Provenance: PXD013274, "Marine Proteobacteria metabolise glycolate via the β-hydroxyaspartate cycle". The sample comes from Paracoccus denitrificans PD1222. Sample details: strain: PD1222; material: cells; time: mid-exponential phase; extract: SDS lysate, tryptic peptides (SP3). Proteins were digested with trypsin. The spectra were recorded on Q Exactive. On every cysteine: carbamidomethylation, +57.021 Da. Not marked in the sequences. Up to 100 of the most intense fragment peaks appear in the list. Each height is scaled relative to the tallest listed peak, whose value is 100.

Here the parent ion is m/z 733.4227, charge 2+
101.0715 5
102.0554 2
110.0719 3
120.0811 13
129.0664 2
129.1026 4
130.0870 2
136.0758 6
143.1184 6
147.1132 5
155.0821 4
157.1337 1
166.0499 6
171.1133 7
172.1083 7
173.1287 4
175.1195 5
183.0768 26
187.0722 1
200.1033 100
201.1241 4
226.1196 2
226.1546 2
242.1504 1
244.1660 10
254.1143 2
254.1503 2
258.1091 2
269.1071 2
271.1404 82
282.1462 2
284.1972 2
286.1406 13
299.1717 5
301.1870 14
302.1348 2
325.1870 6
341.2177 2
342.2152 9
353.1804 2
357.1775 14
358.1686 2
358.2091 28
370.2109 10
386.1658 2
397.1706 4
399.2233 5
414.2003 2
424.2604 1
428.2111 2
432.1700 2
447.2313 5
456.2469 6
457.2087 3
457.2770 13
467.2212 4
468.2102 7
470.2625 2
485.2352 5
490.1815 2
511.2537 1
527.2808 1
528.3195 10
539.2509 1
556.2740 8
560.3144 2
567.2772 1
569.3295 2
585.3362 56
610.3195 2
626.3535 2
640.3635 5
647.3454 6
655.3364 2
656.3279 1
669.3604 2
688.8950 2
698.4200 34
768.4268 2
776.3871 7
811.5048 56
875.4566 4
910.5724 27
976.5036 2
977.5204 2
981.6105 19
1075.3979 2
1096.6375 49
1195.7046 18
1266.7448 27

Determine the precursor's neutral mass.
It comes to 1464.831 Da, via (m/z − 1.00728) × 2.

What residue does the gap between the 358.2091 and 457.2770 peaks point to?
The peaks are 99.0679 apart, matching valine (V) with residue mass 99.0684.

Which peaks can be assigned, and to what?
- imm. Q, 101.07
- internal-GA, 129.07
- y1-H2O, 129.10
- y1-NH3, 130.09
- internal-AV-CO, 143.12
- y1, 147.11
- internal-GP, 155.08
- internal-AV, 171.11
- a2, 172.11
- b2-NH3, 183.08
- internal-DA, 187.07
- b2, 200.10
- y2-H2O, 226.15
- internal-LGA, 242.15
- y2, 244.17
- b3-NH3, 254.11
- b3, 271.14
- internal-AVL, 284.20
- internal-AVD, 286.14
- internal-QAV, 299.17
- y3, 301.19
- internal-LGAV, 341.22
- a4, 342.22
- b4-NH3, 353.18
- internal-AVDA, 357.18
- y4, 358.21
- b4, 370.21
- internal-DAVL, 399.22
- internal-QAVD, 414.20
- y5, 457.28
- b5-H2O, 467.22
- b5-NH3, 468.21
- b5, 485.24
- y6, 528.32
- b6-NH3, 539.25
- b6, 556.27
- y7, 585.34
- b7, 655.34
- y15-H2O++, 688.90
- y8, 698.42
- b8, 768.43
- y9, 811.50
- y10, 910.57
- y11, 981.61
- y12, 1096.64
- y13, 1195.70
- y14, 1266.74

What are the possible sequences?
{"AQAVDAVLLGAVGGPK": "firm"}

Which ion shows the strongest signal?
The identity of the m/z 200.1033 peak is b2: the first 2 residues (AQ), charge 1+.

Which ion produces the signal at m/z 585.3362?
The annotation at m/z 585.3362 is y7, which stands for the last 7 residues (GAVGGPK), charge 1+.

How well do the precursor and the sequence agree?
The error is +0.6 ppm relative to the theoretical m/z of 733.4223.

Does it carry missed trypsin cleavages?
There are none.